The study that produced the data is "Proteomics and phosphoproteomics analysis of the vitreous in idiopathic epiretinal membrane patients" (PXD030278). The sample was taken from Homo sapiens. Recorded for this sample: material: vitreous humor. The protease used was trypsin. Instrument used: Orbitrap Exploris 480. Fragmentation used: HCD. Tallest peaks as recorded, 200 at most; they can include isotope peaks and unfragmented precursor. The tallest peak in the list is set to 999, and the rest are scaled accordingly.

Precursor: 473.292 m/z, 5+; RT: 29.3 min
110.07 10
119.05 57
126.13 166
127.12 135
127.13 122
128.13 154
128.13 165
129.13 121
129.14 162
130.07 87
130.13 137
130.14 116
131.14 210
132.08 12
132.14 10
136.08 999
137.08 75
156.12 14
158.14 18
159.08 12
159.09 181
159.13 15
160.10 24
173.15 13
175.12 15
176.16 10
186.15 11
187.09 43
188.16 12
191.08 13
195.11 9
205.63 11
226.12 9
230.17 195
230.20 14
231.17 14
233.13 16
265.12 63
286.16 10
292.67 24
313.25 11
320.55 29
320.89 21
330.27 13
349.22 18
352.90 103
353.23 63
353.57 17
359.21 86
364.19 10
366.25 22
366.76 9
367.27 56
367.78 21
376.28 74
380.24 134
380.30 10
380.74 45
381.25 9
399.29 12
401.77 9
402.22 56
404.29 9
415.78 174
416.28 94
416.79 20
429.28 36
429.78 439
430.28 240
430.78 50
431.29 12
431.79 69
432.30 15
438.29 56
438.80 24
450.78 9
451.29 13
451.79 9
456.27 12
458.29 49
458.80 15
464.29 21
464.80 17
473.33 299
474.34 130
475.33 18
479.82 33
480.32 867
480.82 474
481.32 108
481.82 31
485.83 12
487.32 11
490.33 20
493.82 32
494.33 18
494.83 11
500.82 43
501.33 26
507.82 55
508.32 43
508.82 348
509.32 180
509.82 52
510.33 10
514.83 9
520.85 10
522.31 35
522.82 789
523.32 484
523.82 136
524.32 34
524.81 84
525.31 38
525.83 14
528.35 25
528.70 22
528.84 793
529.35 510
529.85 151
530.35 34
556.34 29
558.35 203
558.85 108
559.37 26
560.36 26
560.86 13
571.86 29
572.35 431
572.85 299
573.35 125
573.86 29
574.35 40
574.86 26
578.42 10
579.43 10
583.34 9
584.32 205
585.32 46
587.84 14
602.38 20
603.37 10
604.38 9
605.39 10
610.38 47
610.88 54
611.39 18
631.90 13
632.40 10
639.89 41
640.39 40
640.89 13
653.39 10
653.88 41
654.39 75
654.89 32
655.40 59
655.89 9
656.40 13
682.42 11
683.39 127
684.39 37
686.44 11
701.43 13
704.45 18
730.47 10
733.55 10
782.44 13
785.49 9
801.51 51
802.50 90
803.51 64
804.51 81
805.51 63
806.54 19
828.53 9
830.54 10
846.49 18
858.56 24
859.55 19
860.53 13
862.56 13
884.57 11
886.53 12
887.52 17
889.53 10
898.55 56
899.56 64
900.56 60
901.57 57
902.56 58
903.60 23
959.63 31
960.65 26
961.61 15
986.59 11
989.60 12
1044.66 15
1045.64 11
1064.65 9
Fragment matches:
| m/z | ion |
|---|---|
| 376.28 | y1 +K(+229.16) |
| 367.27 | y2(2+) +K(+229.16) |
| 431.79 | y3(2+) +E |
| 959.63 | y4 +P |
| 480.32 | y4(2+) |
| 320.55 | y4(3+) |
| 528.84 | y5(2+) +P |
| 352.90 | y5(3+) |
| 610.38 | y6(2+) +Y |
| 402.22 | b2 +(+229.16)-GD |
| 380.24 | b3(2+) +K(+229.16) |
| 429.78 | b4(2+) +V |
| 522.82 | b5(2+) +W |
| 572.35 | b6(2+) +V |
| 653.88 | b7(2+) +Y |
| 195.11 | PP internal |
| 286.16 | VW internal |
| 136.08 | imm. Y |
| 159.09 | imm. W |
| 230.17 | tag ion |
| 126.13 | reporter ion |
| 127.12 | reporter ion |
| 127.13 | reporter ion |
| 128.13 | reporter ion |
| 128.13 | reporter ion |
| 129.13 | reporter ion |
| 129.14 | reporter ion |
| 130.13 | reporter ion |
| 130.14 | reporter ion |
| 131.14 | reporter ion |
| 132.14 | reporter ion 13C |
| 137.08 | imm. Y 13C |
| 160.10 | imm. W 13C |
| 231.17 | tag ion 13C |
| 320.89 | y4(3+) 13C |
| 353.23 | y5(3+) 13C |
| 353.57 | y5(3+) 13C2 |
| 367.78 | y2(2+) 13C |
| 380.74 | b3(2+) 13C |
| 381.25 | b3(2+) 13C2 |
| 430.28 | b4(2+) 13C |
| 430.78 | b4(2+) 13C2 |
| 432.30 | y3(2+) 13C |
| 480.82 | y4(2+) 13C |
| 481.32 | y4(2+) 13C2 |
| 481.82 | y4(2+) 13C3 |
| 523.32 | b5(2+) 13C |
| 523.82 | b5(2+) 13C2 |
| 524.32 | b5(2+) 13C3 |
| 529.35 | y5(2+) 13C |
| 529.85 | y5(2+) 13C2 |
| 530.35 | y5(2+) 13C3 |
| 572.85 | b6(2+) 13C |
| 573.35 | b6(2+) 13C2 |
| 610.88 | y6(2+) 13C |
Candidate: (+229.16)-GDK(+229.16)VWVYPPEK(+229.16)K(+229.16)
Certainty: 99%
Elemental formula: C101[13C]16H184N20[15N]4O26
Calculated monoisotopic mass: 2361.4232 Da
Bond coverage: 10 of 11
Organism: Homo sapiens
Observed mass: 2361.424 Da
Order taken from the database: G1-D2